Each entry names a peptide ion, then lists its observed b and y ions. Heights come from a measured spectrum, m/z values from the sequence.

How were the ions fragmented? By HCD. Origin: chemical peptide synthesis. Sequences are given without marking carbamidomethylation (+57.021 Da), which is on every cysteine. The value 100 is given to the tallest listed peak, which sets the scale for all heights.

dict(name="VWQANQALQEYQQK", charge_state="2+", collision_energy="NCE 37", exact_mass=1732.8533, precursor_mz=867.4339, ions={147.113: (14, "y1"), 275.171: (33, "y2"), 286.155: (100, "b2"), 403.230: (18, "y3"), 414.214: (30, "b3"), 485.251: (10, "b4"), 566.293: (61, "y4"), 599.294: (6, "b5"), 695.336: (43, "y5"), 727.352: (4, "b6"), 798.389: (1, "b7"), 823.394: (26, "y6"), 936.479: (30, "y7"), 1007.516: (28, "y8"), 1135.574: (5, "y9"), 1249.617: (10, "y10"), 1320.654: (12, "y11"), 1448.713: (2, "y12")})

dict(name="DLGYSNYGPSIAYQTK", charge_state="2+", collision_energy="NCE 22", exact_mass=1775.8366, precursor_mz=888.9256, ions={248.160: (16, "y2"), 286.140: (33, "b3"), 376.219: (12, "y3"), 449.203: (12, "b4"), 539.282: (20, "y4"), 610.320: (29, "y5"), 664.828: (10, "y12^2+"), 746.359: (18, "y13^2+"), 774.870: (35, "y14^2+"), 813.341: (35, "b7"), 870.363: (14, "b8"), 907.488: (49, "y8"), 964.510: (100, "y9"), 1127.573: (37, "y10"), 1241.616: (16, "y11"), 1328.648: (45, "y12")})

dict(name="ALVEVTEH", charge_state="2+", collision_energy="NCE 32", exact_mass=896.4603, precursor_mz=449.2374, ions={156.077: (100, "y1"), 185.128: (77, "b2"), 284.197: (6, "b3"), 285.119: (28, "y2"), 357.177: (2, "y6^2+"), 386.167: (49, "y3"), 485.235: (47, "y4"), 614.278: (62, "y5"), 713.346: (61, "y6"), 826.430: (3, "y7")})

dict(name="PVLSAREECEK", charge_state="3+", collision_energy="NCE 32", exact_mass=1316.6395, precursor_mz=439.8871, ions={147.113: (15, "y1"), 197.128: (18, "b2"), 276.155: (4, "y2"), 310.213: (1, "b3"), 436.186: (5, "y3"), 461.208: (3, "y7^2+"), 504.724: (25, "y8^2+"), 561.266: (100, "y9^2+"), 565.229: (1, "y4"), 610.801: (55, "y10^2+"), 694.271: (3, "y5"), 850.372: (1, "y6"), 921.409: (3, "y7"), 1008.441: (17, "y8"), 1121.526: (3, "y9")})

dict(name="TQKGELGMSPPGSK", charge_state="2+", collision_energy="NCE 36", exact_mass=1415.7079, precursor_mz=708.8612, ions={147.113: (6, "y1"), 230.114: (32, "b2"), 234.145: (7, "y2"), 291.166: (7, "y3"), 388.219: (24, "y4"), 415.230: (2, "b4"), 485.272: (100, "y5"), 544.273: (6, "b5"), 572.304: (22, "y6"), 594.308: (19, "y12^2+"), 657.357: (5, "b6"), 703.344: (13, "y7"), 760.366: (24, "y8"), 873.450: (13, "y9"), 932.451: (4, "b9"), 1002.492: (6, "y10"), 1059.514: (26, "y11"), 1187.609: (17, "y12")})

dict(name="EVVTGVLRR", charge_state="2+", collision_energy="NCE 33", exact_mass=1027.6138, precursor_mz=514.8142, ions={175.119: (87, "y1"), 229.118: (100, "b2"), 272.190: (2, "y4^2+"), 300.701: (10, "y5^2+"), 328.187: (15, "b3"), 331.220: (5, "y2"), 351.224: (27, "y6^2+"), 400.759: (81, "y7^2+"), 429.234: (5, "b4"), 444.304: (16, "y3"), 450.293: (76, "y8^2+"), 486.256: (6, "b5"), 543.373: (7, "y4"), 585.324: (4, "b6"), 600.394: (38, "y5"), 701.442: (74, "y6"), 800.510: (43, "y7"), 854.509: (38, "b8"), 899.578: (1, "y8")})

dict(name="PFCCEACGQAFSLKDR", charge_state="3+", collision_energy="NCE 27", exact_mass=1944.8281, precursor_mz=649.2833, ions={175.119: (28, "y1"), 245.128: (25, "b2"), 290.146: (6, "y2"), 309.682: (8, "y5^2+"), 383.216: (14, "y6^2+"), 405.159: (17, "b3"), 418.241: (11, "y3"), 418.735: (11, "y7^2+"), 482.764: (6, "y8^2+"), 511.275: (11, "y9^2+"), 531.325: (14, "y4"), 565.190: (8, "b4"), 591.290: (11, "y10^2+"), 618.357: (42, "y5"), 626.809: (25, "y11^2+"), 691.330: (14, "y12^2+"), 694.232: (14, "b5"), 765.269: (25, "b6"), 765.425: (44, "y6"), 771.345: (33, "y13^2+"), 836.462: (36, "y7"), 851.361: (100, "y14^2+"), 886.365: (6, "b15^2+"), 924.895: (56, "y15^2+"), 925.300: (8, "b7"), 964.521: (6, "y8"), 982.322: (6, "b8"), 1021.543: (14, "y9"), 1181.417: (8, "b10"), 1181.573: (8, "y10"), 1252.610: (6, "y11")})

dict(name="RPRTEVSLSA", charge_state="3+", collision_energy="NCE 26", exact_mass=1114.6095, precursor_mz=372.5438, ions={177.087: (30, "y2"), 320.680: (9, "b5^2+"), 370.214: (7, "b6^2+"), 413.730: (100, "b7^2+"), 470.272: (75, "b8^2+"), 513.788: (60, "b9^2+"), 826.453: (3, "b7"), 939.537: (1, "b8")})

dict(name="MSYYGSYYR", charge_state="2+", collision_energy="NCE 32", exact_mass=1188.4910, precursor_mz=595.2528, ions={175.119: (9, "y1"), 219.080: (21, "b2"), 338.182: (3, "y2"), 382.143: (9, "b3"), 404.685: (1, "y6^2+"), 501.246: (5, "y3"), 588.278: (12, "y4"), 645.299: (100, "y5"), 808.362: (89, "y6"), 971.426: (53, "y7"), 1058.458: (59, "y8")})